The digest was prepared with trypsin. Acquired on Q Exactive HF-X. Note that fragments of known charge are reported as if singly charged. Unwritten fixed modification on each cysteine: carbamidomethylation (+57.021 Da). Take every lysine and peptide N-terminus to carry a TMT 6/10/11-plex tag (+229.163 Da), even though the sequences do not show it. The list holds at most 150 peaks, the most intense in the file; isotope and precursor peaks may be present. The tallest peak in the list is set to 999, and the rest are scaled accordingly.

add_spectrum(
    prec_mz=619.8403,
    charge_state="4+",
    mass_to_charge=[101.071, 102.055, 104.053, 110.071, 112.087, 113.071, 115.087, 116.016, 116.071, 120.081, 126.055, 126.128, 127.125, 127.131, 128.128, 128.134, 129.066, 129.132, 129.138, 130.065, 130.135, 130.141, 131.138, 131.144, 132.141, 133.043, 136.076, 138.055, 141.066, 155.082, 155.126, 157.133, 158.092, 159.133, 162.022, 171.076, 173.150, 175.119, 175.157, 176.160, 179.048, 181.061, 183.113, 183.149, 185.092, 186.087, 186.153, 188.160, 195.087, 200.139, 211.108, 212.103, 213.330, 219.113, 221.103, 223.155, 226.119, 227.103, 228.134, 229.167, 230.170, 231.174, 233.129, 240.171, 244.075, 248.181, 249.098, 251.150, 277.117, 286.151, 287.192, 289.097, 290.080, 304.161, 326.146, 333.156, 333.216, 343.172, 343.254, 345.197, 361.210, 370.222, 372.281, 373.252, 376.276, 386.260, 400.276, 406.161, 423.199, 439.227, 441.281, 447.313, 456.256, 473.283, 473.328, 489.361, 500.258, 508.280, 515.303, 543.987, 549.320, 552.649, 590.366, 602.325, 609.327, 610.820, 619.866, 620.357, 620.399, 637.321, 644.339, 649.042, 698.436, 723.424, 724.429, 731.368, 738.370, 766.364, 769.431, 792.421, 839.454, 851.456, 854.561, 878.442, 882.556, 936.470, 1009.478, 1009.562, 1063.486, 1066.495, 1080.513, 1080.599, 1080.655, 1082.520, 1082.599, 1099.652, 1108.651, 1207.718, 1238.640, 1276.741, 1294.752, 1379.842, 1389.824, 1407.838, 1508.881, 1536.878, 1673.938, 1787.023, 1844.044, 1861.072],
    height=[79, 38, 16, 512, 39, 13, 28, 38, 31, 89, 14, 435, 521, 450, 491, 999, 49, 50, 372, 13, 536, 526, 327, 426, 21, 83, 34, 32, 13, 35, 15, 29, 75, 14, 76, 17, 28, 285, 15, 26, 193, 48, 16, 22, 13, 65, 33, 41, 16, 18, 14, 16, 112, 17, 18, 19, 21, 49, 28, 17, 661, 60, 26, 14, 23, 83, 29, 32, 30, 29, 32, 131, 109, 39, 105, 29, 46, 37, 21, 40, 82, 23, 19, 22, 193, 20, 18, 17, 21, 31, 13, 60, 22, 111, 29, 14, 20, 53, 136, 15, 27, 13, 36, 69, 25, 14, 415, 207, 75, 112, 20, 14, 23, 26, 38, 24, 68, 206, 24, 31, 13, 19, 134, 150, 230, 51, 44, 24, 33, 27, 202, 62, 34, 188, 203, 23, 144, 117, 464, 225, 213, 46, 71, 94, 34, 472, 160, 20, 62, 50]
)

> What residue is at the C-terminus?
The residue is cysteine (C).

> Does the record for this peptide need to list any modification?
No modification to report.

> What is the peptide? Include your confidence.
AKSHPEVSIEHLGQVVQC (0.99)

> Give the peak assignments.
101.071 Imm-Q, 102.055 Imm-E, 110.071 Imm-H, 126.128 tag reporter, 127.125 tag reporter, 127.131 tag reporter, 128.128 tag reporter, 128.134 tag reporter, 129.132 tag reporter, 129.138 tag reporter, 130.135 tag reporter, 130.141 tag reporter, 131.138 tag reporter, 131.144 tag reporter, 132.141 tag reporter M+1, 133.043 Imm-C(cam), 179.048 y(1), 230.170 tag ion, 231.174 tag ion M+1, 289.097 y(2)-H2O, 290.080 y(2)-NH3, 370.222 b(6)+++, 373.252 b(3)++, 854.561 a(4), 882.556 b(4), 1080.655 a(6), 1108.651 b(6), 1207.718 b(7), 1276.741 b(8)-H2O, 1294.752 b(8), 1379.842 a(9), 1389.824 b(9)-H2O, 1407.838 b(9), 1508.881 a(10), 1536.878 b(10), 1673.938 b(11), 1787.023 b(12), 1844.044 b(13)

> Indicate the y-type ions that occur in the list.
y1.

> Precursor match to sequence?
Since the calculated m/z is 619.8400, the error works out to +0.5 ppm.

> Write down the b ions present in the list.
b3, b4, b6, b7, b8, b9, b10, b11, b12 and b13.

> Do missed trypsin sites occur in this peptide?
1, after K2.